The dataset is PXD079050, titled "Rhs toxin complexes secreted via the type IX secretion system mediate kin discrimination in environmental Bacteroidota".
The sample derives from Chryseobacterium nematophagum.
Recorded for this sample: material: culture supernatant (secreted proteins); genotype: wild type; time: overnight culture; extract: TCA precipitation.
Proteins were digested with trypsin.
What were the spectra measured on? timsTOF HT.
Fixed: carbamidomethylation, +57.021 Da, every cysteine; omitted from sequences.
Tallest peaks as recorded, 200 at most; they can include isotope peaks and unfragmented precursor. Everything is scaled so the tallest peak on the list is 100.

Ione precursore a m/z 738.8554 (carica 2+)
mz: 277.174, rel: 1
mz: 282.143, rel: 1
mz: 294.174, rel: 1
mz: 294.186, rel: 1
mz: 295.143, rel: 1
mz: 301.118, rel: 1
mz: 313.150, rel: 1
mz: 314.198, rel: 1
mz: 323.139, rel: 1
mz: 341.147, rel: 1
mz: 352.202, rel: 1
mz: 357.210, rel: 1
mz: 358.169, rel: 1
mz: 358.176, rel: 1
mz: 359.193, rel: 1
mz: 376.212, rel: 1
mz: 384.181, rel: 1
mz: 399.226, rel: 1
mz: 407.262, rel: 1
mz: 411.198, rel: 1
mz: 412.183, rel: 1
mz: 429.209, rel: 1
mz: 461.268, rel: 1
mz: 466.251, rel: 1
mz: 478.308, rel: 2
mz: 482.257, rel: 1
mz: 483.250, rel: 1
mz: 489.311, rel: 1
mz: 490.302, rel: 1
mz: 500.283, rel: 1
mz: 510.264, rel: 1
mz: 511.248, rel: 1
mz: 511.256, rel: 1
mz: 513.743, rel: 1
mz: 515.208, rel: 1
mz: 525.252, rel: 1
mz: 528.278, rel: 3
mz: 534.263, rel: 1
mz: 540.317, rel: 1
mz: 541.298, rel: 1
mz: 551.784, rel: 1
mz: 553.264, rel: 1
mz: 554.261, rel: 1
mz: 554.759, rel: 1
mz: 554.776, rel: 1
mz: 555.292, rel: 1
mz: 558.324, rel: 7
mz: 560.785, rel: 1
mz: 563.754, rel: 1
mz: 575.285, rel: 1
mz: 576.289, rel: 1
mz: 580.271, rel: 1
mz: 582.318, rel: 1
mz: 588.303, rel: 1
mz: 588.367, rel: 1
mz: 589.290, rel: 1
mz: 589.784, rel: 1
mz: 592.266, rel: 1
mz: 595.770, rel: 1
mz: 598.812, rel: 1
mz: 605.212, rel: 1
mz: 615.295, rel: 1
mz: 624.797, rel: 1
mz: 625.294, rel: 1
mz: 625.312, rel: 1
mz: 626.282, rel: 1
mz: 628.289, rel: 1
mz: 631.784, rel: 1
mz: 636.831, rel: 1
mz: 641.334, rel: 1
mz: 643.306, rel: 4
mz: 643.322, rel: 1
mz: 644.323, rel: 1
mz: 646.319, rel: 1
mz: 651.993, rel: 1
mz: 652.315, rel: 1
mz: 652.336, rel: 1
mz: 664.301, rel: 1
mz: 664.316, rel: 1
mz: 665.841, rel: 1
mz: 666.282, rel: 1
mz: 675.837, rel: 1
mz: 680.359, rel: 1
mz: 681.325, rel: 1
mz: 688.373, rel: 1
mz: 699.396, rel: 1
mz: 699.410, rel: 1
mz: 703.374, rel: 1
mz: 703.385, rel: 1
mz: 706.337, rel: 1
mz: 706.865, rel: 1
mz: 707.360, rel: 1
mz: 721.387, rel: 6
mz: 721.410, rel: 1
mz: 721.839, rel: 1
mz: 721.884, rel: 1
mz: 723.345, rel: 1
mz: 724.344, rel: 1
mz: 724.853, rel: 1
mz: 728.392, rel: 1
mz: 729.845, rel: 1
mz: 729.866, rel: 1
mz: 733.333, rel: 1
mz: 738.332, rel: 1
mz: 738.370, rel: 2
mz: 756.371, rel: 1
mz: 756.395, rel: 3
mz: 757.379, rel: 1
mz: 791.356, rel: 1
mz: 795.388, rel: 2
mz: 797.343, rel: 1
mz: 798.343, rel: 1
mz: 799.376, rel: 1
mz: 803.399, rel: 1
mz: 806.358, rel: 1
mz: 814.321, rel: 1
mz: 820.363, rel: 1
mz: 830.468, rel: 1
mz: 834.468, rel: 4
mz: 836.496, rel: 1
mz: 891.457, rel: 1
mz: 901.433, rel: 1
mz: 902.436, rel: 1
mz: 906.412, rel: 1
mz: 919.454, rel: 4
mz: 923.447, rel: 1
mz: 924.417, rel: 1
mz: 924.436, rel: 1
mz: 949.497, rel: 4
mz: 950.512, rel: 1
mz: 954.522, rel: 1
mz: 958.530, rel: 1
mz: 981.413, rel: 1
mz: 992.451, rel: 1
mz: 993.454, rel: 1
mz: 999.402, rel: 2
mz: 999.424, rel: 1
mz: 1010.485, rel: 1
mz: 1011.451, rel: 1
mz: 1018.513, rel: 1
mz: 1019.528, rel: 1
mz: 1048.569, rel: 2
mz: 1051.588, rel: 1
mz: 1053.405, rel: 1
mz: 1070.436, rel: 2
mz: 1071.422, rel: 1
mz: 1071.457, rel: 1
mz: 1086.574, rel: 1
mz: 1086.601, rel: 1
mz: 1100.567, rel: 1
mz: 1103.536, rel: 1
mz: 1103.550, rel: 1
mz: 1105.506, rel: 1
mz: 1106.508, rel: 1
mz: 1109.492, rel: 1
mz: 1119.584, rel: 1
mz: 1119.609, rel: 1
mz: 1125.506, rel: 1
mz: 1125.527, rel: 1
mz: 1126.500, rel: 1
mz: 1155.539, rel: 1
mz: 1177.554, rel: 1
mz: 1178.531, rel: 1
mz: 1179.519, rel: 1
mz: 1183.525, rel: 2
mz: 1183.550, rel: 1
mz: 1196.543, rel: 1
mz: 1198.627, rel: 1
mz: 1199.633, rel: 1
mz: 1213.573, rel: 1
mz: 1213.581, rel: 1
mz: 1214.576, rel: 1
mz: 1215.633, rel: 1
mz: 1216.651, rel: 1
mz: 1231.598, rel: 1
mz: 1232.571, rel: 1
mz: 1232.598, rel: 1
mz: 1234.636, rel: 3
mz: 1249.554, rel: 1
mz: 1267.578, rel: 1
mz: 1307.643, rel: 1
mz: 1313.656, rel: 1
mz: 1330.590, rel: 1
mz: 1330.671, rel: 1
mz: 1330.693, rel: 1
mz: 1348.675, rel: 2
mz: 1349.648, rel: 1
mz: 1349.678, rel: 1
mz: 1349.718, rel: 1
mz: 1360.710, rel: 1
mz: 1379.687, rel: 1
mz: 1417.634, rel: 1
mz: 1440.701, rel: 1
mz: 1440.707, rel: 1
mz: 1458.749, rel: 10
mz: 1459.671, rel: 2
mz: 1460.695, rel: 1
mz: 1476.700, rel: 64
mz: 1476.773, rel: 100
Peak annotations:
b3	282.143
y3	407.262
y4	478.308
b6	554.261
y12-H2O(2+)	624.797
y12-NH3(2+)	625.294
b7-H2O	664.301
y6	680.359
precursor-H2O(2+)	729.845
y7	795.388
b8	797.343
b8 iso1	798.343
y8	923.447
b10	999.402
y9	1010.485
b11-NH3	1053.405
b11	1070.436
y11-H2O	1177.554
y11-NH3	1178.531
b12	1183.525
b13	1330.590
precursor	1476.700
Best match: (pyro)-QVAANSQDSDALFK [90%]
Theoretical neutral mass: 1475.6892 Da
Precursor error: +4.7 ppm
Share of listed intensity explained: 26%
Cleavages seen: 9 of 13
Neutral mass: 1475.696 Da
Stretches of unproven order: Q1-A3, A4-N5, S9-D10
Likely co-fragmented peptide: FLEQQNQVLQTK/2 at m/z 738.39, with y5 588.367, b5 646.319, y7 830.468, y8 958.530, b9 1100.567, y10 1215.633